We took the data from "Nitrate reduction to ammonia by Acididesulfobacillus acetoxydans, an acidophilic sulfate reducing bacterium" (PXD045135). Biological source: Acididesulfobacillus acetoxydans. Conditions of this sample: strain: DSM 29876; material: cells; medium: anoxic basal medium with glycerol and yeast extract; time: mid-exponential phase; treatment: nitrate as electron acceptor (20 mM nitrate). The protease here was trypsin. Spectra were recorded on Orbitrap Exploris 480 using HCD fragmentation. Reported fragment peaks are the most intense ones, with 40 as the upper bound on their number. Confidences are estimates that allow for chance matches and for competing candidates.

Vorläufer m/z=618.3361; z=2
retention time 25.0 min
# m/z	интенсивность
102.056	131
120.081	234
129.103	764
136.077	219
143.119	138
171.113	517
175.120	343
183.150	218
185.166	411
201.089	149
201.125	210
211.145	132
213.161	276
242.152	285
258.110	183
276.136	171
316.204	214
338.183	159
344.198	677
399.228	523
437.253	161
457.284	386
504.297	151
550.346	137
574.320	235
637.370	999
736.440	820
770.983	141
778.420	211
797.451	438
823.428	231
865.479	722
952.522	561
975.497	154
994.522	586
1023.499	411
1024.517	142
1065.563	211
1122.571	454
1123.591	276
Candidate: LGAEEVSIVYR
Match confidence: very high
Mods: none; Formula: C55H90N14O18; Share of listed intensity explained: 52%; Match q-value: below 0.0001; Protein match: Ferredoxin-NADP+ reductase (DEACI_2509, A0A8S0VXP4); Residues: 302-312; Order not fixed by the main ion series: S7-I8
Fragment assignments:
- y1, 175.120
- y2, 338.183
- y3, 437.253
- y5, 637.370
- y6, 736.440
- y7, 865.479
- y8, 994.522
- y9, 1065.563
- y10, 1122.571
- b2, 171.113
- b3, 242.152
- a2, 143.119
- internal IV-28, 185.166
- internal AE, 201.089
- internal SI, 201.125
- internal IV, 213.161
- internal GAE, 258.110
- immonium E, 102.056
- immonium Y, 136.077